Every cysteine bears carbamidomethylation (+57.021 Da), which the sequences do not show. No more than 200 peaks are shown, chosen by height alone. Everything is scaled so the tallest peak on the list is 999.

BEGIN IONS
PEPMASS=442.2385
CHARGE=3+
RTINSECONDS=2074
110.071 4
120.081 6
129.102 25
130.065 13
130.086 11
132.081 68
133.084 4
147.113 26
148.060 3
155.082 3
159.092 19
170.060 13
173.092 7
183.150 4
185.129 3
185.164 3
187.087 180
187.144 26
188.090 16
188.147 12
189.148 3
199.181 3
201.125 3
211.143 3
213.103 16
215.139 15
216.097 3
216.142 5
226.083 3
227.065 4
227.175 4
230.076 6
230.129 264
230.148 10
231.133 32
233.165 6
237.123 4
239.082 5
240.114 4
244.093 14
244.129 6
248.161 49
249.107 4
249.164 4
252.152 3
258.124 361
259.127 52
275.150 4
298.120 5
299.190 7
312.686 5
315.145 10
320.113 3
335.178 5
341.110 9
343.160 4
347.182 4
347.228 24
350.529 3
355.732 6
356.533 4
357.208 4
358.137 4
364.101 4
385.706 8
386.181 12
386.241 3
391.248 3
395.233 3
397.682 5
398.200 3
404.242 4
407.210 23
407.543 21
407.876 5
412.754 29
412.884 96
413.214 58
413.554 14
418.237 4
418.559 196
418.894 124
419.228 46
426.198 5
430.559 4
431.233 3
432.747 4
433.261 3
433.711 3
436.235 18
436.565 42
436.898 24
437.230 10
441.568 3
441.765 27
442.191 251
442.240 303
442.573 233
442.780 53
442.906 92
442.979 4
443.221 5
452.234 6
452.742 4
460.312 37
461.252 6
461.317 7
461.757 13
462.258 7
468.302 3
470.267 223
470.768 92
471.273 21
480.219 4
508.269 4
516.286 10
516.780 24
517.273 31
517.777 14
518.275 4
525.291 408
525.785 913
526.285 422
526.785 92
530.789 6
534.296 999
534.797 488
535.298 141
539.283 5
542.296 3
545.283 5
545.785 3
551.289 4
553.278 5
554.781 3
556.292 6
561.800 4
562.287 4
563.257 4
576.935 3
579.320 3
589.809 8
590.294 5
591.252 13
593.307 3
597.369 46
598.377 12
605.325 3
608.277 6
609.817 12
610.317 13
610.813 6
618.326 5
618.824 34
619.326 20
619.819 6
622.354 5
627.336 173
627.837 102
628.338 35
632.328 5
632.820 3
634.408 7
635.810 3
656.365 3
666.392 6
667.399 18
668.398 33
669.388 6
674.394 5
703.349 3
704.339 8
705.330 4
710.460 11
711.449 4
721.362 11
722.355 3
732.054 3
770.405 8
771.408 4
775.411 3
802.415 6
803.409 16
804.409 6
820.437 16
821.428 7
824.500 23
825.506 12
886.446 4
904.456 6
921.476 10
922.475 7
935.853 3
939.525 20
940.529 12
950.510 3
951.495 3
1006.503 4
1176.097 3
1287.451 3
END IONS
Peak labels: 147.11 -> y1; 248.16 -> y2; 347.23 -> y3; 460.31 -> y4; 597.37 -> y5; 299.19 -> y5++; 710.46 -> y6; 355.73 -> y6++; 824.50 -> y7; 412.75 -> y7++; 939.53 -> y8; 470.27 -> y8++; 534.30 -> y9++; 356.53 -> y9+++; 627.34 -> y10++; 418.56 -> y10+++; 258.12 -> b2; 386.18 -> b3; 539.28 -> b9++; 589.81 -> b10++; 129.10 -> y1-H2O; 130.09 -> y1-NH3; 230.15 -> y2-H2O; 404.24 -> y7-NH3++; 461.76 -> y8-NH3++; 525.29 -> y9-H2O++; 525.79 -> y9-NH3++; 618.33 -> y10-H2O++; 618.82 -> y10-NH3++; 240.11 -> b2-H2O; 230.13 -> a2; 436.24 -> prec-H2O+++; 436.57 -> prec-NH3+++; 442.24 -> prec+++; 201.13 -> internal-VT; 216.10 -> internal-QD-CO; 230.08 -> internal-DN; 244.09 -> internal-QD; 315.15 -> internal-WQ; 343.16 -> internal-DNL; 358.14 -> internal-QDN; 480.22 -> internal-DNLH; 110.07 -> imm(H); 159.09 -> imm(W); 231.13 -> a2 M+1; 249.16 -> y2 M+1; 259.13 -> b2 M+1; 418.89 -> y10+++ M+1; 419.23 -> y10+++ M+2; 436.90 -> prec-NH3+++ M+1; 437.23 -> prec-NH3+++ M+2; 442.57 -> prec+++ M+1; 442.91 -> prec+++ M+2; 461.32 -> y4 M+1; 462.26 -> y8-NH3++ M+1; 470.77 -> y8++ M+1; 471.27 -> y8++ M+2; 526.29 -> y9-NH3++ M+1; 526.79 -> y9-NH3++ M+2; 534.80 -> y9++ M+1; 535.30 -> y9++ M+2; 598.38 -> y5 M+1; 619.33 -> y10-NH3++ M+1; 627.84 -> y10++ M+1; 628.34 -> y10++ M+2; 825.51 -> y7 M+1; 940.53 -> y8 M+1
Putative peptide: AWQDNLHLVTK
Est. probability: 99%
Calculated monoisotopic mass: 1323.6935 Da
Mass error: +0.1 ppm
Explained intensity: 80%
Bonds covered: 10 of 10
Neutral mass: 1323.694 Da
Order taken from the database: none

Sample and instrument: Sample details: run type: standard. The method of fragmentation was HCD. Origin: chemical peptide synthesis.